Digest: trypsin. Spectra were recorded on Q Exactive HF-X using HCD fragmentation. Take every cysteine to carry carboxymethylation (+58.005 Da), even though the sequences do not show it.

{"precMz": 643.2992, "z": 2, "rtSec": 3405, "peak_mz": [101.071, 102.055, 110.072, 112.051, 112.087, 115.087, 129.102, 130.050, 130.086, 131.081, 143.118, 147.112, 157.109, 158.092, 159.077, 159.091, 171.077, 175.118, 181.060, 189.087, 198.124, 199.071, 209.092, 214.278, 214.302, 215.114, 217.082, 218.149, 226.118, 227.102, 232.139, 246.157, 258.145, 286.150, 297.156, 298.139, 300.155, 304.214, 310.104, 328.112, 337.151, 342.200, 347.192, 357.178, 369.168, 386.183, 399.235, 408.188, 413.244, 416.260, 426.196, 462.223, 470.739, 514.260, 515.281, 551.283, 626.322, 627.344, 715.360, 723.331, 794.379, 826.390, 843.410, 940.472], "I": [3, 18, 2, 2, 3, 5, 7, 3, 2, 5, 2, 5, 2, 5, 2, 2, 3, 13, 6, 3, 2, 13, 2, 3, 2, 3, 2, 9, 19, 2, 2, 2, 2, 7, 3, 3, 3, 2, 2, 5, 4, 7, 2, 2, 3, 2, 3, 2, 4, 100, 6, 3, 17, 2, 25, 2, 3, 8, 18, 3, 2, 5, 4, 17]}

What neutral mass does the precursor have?
1284.584 Da; that is (m/z − 1.00728) times 2.

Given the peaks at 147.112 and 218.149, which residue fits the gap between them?
A gap of 71.037 fits alanine (A), residue mass 71.037.

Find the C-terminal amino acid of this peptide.
K = lysine.

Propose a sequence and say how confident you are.
ESEPQAEPAEAK
Match confidence: 0.99

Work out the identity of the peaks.
147.112  y1
218.149  y2
347.192  y3
515.281  y5
715.360  y7
843.410  y8
940.472  y9
470.739  y9++
217.082  b2
129.102  y1-H2O
130.086  y1-NH3
826.390  y8-NH3
462.223  y9-NH3++
199.071  b2-H2O
328.112  b3-H2O
102.055  a1
189.087  a2
297.156  internal-PQA
298.139  internal-AEP
426.196  internal-EPQA
101.071  immonium Q